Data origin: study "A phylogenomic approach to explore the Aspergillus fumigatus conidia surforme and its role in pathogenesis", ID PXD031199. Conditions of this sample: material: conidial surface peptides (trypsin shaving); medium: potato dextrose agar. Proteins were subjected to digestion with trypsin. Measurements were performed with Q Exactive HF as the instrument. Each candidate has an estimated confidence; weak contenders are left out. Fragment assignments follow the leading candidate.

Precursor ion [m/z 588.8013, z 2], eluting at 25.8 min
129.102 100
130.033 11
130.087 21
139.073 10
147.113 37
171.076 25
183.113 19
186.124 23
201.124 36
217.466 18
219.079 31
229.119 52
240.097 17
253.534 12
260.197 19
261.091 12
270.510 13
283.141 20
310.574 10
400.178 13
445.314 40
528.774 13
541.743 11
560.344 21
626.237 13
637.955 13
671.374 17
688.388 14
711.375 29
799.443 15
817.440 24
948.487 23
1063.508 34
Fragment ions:
  147.11 y(1)
  260.20 y(2)
  445.31 y(4)
  560.34 y(5)
  817.44 y(7)
  948.49 y(8)
  1063.51 y(9)
  229.12 b(2)
  129.10 y(1)-H2O
  130.09 y(1)-NH3
  671.37 y(6)-NH3
  799.44 y(7)-H2O
  201.12 a(2)
  186.12 internal GK
  261.09 internal ME
Best hit: IDMEQDGKIK [0.99]
Bond coverage: 7 of 9 | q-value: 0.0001 | Neutral mass: 1175.588 Da